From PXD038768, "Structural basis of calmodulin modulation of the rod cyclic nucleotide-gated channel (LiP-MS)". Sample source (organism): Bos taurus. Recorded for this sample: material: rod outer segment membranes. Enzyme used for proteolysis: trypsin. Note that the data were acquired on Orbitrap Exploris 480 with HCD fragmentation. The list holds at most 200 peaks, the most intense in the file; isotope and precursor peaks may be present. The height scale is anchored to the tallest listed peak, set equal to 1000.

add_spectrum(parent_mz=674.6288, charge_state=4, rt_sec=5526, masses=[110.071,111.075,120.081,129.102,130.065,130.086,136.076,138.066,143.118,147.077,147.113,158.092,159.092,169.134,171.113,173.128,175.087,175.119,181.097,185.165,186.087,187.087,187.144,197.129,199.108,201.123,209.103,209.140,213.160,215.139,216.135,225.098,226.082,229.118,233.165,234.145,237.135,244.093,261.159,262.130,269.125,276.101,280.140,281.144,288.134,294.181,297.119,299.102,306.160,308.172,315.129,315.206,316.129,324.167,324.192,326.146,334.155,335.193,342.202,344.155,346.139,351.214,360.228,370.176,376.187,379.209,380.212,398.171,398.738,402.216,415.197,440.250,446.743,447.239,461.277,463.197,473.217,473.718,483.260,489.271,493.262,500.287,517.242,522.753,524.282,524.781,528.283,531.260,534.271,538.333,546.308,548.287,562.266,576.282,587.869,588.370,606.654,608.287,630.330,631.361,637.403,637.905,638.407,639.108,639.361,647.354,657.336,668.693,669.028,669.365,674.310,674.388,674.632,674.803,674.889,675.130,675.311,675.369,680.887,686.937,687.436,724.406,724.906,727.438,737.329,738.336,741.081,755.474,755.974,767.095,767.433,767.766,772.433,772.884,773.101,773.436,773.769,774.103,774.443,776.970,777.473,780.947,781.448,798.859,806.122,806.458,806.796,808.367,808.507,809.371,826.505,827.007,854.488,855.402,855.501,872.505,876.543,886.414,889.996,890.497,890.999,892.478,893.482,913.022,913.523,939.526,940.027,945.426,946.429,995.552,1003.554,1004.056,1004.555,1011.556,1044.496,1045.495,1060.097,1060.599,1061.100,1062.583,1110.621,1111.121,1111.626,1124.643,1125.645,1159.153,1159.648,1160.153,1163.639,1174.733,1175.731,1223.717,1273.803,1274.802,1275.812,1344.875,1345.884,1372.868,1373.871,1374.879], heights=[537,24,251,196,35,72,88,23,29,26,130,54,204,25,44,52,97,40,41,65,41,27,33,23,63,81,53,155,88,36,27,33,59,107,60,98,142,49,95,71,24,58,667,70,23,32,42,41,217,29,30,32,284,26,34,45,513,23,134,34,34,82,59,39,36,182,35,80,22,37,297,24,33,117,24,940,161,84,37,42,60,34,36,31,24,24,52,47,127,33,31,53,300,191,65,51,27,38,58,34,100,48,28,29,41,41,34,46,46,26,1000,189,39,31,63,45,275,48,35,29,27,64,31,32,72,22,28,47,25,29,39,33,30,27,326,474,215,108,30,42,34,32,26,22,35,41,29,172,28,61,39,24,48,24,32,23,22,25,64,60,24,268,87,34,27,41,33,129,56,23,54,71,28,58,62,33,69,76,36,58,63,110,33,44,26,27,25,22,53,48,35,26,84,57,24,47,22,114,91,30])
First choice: AAHVPTLQVLRPGLVVVHAEDGTTSK
Assignment confidence: 99%
Not ruled out: none
Modifications: none
Formula: C119H199N35O36
Theoretical neutral mass: 2694.4817 Da
Matched intensity: 35%
Backbone bonds with an ion: 19 of 25
Organism: Bos taurus
Observed mass: 2694.486 Da
Specificity: one end was not made by the enzyme
Order not shown by the fragments: L10-L14, G22-T23
Matched peaks: 110.071 Imm-H, 111.075 Imm-H isotope, 129.102 y1-H2O, 130.086 y1-NH3, 147.113 y1, 216.135 y2-H2O, 234.145 y2, 262.130 b3-H2O, 280.140 b3, 281.144 b3 isotope, 308.172 internal-AHV, 335.193 y3, 351.214 a4, 379.209 b4, 380.212 b4 isotope, 440.250 internal-PTLQ, 473.217 y9 2+, 473.718 y9 2+ isotope, 493.262 y5, 522.753 y10 2+, 608.287 y6, 639.108 y24 4+, 639.361 y24 4+ isotope, 674.632 precursor 4+, 674.889 precursor 4+ isotope, 727.438 b14 2+, 737.329 y7, 738.336 y7 isotope, 773.101 y22 3+, 773.436 y22 3+ isotope, 773.769 y22 3+ 2nd isotope, 774.103 y22 3+ 3rd isotope, 776.970 b15 2+, 777.473 b15 2+ isotope, 806.122 y23 3+, 806.458 y23 3+ isotope, 806.796 y23 3+ 2nd isotope, 808.367 y8, 809.371 y8 isotope, 826.505 b16 2+, 827.007 b16 2+ isotope, 889.996 y17 2+, 890.497 y17 2+ isotope, 890.999 y17 2+ 2nd isotope, 939.526 y18 2+, 940.027 y18 2+ isotope, 945.426 y9, 946.429 y9 isotope, 1003.554 y19 2+, 1004.056 y19 2+ isotope, 1004.555 y19 2+ 2nd isotope, 1044.496 y10, 1045.495 y10 isotope, 1060.097 y20 2+, 1060.599 y20 2+ isotope, 1061.100 y20 2+ 2nd isotope, 1110.621 y21 2+, 1111.121 y21 2+ isotope, 1111.626 y21 2+ 2nd isotope, 1159.153 y22 2+, 1159.648 y22 2+ isotope, 1160.153 y22 2+ 2nd isotope